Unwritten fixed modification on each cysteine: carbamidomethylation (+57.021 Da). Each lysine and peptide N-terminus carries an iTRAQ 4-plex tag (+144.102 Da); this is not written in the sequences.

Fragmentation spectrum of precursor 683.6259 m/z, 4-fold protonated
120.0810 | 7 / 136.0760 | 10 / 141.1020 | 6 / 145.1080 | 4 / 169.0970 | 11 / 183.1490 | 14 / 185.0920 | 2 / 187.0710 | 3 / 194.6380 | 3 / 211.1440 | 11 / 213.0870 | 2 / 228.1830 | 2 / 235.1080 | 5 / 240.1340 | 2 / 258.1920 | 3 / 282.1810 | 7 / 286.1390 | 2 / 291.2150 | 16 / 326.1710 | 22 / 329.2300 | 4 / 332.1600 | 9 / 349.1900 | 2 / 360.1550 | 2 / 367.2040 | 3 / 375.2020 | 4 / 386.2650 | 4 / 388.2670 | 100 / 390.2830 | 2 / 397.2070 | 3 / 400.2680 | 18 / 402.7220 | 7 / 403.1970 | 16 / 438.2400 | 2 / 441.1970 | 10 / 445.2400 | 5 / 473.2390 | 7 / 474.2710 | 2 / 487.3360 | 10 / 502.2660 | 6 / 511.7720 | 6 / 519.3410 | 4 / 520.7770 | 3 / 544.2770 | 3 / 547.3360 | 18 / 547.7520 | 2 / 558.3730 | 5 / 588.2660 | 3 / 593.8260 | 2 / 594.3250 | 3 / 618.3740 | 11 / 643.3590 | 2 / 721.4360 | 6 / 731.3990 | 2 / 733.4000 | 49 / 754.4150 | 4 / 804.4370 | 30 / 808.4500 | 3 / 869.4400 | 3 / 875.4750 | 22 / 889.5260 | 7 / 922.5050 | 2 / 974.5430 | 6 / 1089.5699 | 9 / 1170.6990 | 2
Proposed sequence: IAAFADAAVDPIDFPLAPAYAVPK
Reliability: 0.99
Close rivals: none found
Mods: only the fixed ones | Calculated monoisotopic mass: 2730.4876 Da | Bond coverage: 17 of 23 | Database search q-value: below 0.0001 | Species: Mus musculus | Measured neutral mass: 2730.474 Da | Stretches of unproven order: P11-F14, P15-A17, P18-A19
Interpreted peaks: y1 +K = 291.2150, y2 +P = 388.2670, y2++ = 194.6380, y3 +V = 487.3360, y4 +A = 558.3730, y5 +Y = 721.4360, y7 +PA = 889.5260, y10 +PLA = 1170.6990, b1 +I = 258.1920, b2 +A = 329.2300, b3 +A = 400.2680, b4 +F = 547.3360, b5 +A = 618.3740, b6 +D = 733.4000, b7 +A = 804.4370, b8 +A = 875.4750, b9 +V = 974.5430, b10 +D = 1089.5699, a4 = 519.3410, internal AP-CO = 141.1020, internal AP = 169.0970, internal PI-CO = 183.1490, internal DP-CO = 185.0920, internal AD = 187.0710, internal PI = 211.1440, internal DP = 213.0870, internal AY = 235.1080, internal APA = 240.1340, internal PLA = 282.1810, internal AVD = 286.1390, internal DPI = 326.1710, internal PAY = 332.1600, internal DFP = 360.1550, internal APAY = 403.1970, internal DPID = 441.1970, internal PIDF = 473.2390, internal PAYAV = 502.2660, Imm-F = 120.0810, Imm-Y = 136.0760, whole tag = 145.1080

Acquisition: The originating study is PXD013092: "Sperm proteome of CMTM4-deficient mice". Species: Mus musculus. Conditions of this sample: material: sperm; itraq mix: Cmtm4 knockout and wild type. The protease used was trypsin. Which instrument? Q Exactive.